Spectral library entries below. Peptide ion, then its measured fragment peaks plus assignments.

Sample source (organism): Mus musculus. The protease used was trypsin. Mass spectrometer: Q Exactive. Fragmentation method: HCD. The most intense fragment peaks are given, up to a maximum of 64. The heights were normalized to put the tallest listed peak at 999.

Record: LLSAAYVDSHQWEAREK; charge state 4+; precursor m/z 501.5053
(143.118 76);
(147.113 153) y1;
(159.077 418) int SA;
(169.134 221);
(183.113 74) int LS-H2O;
(185.093 95);
(199.181 999) a2;
(201.123 77) int LS;
(207.113 211) int AY-CO;
(217.137 103);
(225.098 89) int SH;
(227.176 303) b2;
(230.114 260) int SAA;
(235.108 107) int AY;
(235.144 100);
(242.150 139);
(260.197 93);
(267.150 138);
(295.144 73);
(327.239 58);
(365.182 64);
(468.183 56) int DSHQ;
(468.257 92);
(491.766 117);
(492.258 108);
(495.275 213);
(503.296 195) y4;
(520.732 88);
(542.272 117) y8++;
(561.276 83);
(564.246 55);
(581.338 85);
(585.788 401) y9++;
(615.366 107);
(619.765 111);
(628.771 138);
(632.339 118) y5;
(634.296 61) y10-H2O++;
(635.290 56);
(637.342 57);
(643.301 505) y10++;
(673.334 169);
(683.825 75) y11-H2O++;
(684.324 81) y11-NH3++;
(690.329 74);
(692.835 765) y11++;
(694.288 197);
(708.344 261);
(745.838 56);
(765.361 58) y12-H2O++;
(765.857 101) y12-NH3++;
(774.369 935) y12++;
(800.879 67) y13-H2O++;
(801.373 122) y13-H2O++ isotope;
(809.885 824) y13++;
(818.417 295) y6;
(845.407 165) y14++;
(846.397 58);
(888.925 118) y15++;
(903.392 91);
(929.452 70) y7-NH3;
(946.474 288) y7;
(1170.557 69) y9;
(1285.600 101) y10
Estimated confidence: almost certain, 99%

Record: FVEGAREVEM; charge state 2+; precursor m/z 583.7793
(84.045 105) imm E-H2O;
(84.082 120);
(86.097 421);
(102.056 137) imm E;
(104.054 52) imm M;
(110.072 73);
(120.081 799) imm F;
(129.103 180);
(130.086 50);
(132.077 90);
(136.076 185);
(147.113 96);
(150.059 177) y1;
(157.134 304);
(175.119 158);
(185.129 79);
(197.129 98);
(199.072 51);
(215.139 153);
(217.082 61);
(219.150 999) a2;
(229.119 50) int VE;
(237.122 51);
(243.109 69);
(247.145 267) b2;
(261.091 147) y2-H2O;
(522.292 53);
(568.708 50);
(571.108 51);
(575.905 53);
(579.310 133);
(579.510 135);
(579.710 179);
(579.910 99);
(642.326 80);
(644.861 378);
(646.091 52);
(646.347 53);
(663.094 64);
(663.335 66);
(667.353 52);
(667.598 75);
(669.593 55);
(673.600 78);
(673.850 154);
(677.855 114);
(678.105 218);
(678.354 164);
(682.608 93);
(682.858 83);
(685.108 51);
(730.425 51);
(734.358 50) y6;
(752.897 167);
(771.363 123);
(789.389 58) b7;
(791.374 288) y7;
(860.467 50) a8;
(888.464 66) b8;
(902.396 93) y8-H2O;
(920.416 704) y8;
(926.541 195);
(1017.498 85) b9;
(1019.496 52) y9
Estimated confidence: almost certain, 99%

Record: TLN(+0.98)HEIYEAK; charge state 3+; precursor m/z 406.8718
(85.011 32);
(86.097 802) imm L/I;
(96.898 47);
(101.072 186);
(102.056 178) imm E;
(104.053 144);
(110.072 305) imm H;
(120.081 407);
(129.103 802) y1-H2O;
(130.087 412) y1-NH3;
(134.993 97);
(136.076 324) imm Y;
(142.123 37);
(143.118 196);
(147.113 540) y1;
(156.078 30);
(169.134 152);
(171.113 34);
(175.120 40);
(183.113 36);
(187.145 999) a2;
(197.129 72) b2-H2O;
(200.140 87) y2-H2O;
(201.124 249) y2-NH3;
(215.139 114) b2;
(218.151 696) y2;
(225.098 115) int N(+0.98)H-CO;
(236.067 84);
(237.125 39);
(244.166 92);
(253.094 486) int N(+0.98)H;
(267.109 82) int HE;
(293.114 110) int YE;
(298.638 37) b5++;
(315.979 34);
(329.183 115) y3-H2O;
(343.235 31);
(347.192 93) y3;
(364.153 33) int YEA;
(366.178 79) int LN(+0.98)H;
(382.137 246) int N(+0.98)HE;
(439.230 37) a4;
(445.226 405) y7++;
(467.226 109) b4;
(477.212 35);
(485.218 30);
(493.732 104) y8-H2O++;
(494.240 198);
(495.219 242) int LN(+0.98)HE;
(502.739 424) y8++;
(503.229 157);
(510.258 233) y4;
(531.312 38);
(550.276 93) y9-H2O++;
(559.283 260) y9++;
(575.312 33);
(578.260 35) b5-H2O;
(596.270 90) b5;
(623.351 165);
(672.302 34);
(752.385 272) y6;
(787.327 121);
(869.517 41);
(900.397 45)
Estimated confidence: almost certain, 99%